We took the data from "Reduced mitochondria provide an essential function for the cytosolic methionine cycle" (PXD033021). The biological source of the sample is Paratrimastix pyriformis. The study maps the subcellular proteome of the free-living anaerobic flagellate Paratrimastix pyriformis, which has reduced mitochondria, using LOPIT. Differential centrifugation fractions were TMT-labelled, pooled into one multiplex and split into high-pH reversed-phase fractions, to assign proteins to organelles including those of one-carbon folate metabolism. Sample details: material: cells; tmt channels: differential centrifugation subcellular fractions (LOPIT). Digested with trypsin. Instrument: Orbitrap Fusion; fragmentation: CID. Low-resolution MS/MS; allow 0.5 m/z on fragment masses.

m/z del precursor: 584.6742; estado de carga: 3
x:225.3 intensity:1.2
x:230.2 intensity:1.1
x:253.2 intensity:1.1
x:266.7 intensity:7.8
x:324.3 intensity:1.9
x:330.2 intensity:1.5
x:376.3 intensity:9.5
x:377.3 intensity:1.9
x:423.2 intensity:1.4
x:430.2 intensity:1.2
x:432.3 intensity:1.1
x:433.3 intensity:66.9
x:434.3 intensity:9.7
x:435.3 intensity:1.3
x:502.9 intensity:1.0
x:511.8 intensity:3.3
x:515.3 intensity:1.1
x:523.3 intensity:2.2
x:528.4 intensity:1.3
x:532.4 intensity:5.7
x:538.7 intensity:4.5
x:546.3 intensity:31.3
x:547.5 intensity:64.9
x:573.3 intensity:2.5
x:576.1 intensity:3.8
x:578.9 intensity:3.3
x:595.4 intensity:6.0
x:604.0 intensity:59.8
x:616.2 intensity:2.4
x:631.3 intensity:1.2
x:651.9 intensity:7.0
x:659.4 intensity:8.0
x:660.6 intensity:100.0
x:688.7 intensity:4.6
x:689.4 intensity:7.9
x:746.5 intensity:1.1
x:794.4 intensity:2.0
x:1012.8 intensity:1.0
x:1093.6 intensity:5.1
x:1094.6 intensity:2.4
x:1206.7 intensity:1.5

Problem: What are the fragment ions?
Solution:
* 376.3 = y1
* 433.3 = y2
* 546.3 = y3
* 659.4 = y4
* 631.3 = b5
* 794.4 = b6
* 511.8 = b9^2+
* 1093.6 = b10
* 547.5 = b10^2+
* 1206.7 = b11
* 604.0 = b11^2+
* 660.6 = b12^2+
* 578.9 = precursor-18^3+
* 377.3 = y1 13C
* 434.3 = y2 13C
* 1094.6 = b10 13C

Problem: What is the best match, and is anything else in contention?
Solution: (tmt)-SIGSGYGGNALLGK(tmt)
Probability correct: 0.99

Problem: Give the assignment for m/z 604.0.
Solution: m/z: 604.0 | Ion: b11^2+ | Description: the first 11 residues (SIGSGYGGNAL), charge 2+

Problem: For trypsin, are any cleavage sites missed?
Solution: No site was missed.

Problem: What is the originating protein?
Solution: phosphoenolpyruvate carboxykinase (GTP) (PAPYR_1883, A0ABQ8UUK3), residues 282 to 295.

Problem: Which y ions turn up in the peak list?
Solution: y1, y2, y3 and y4.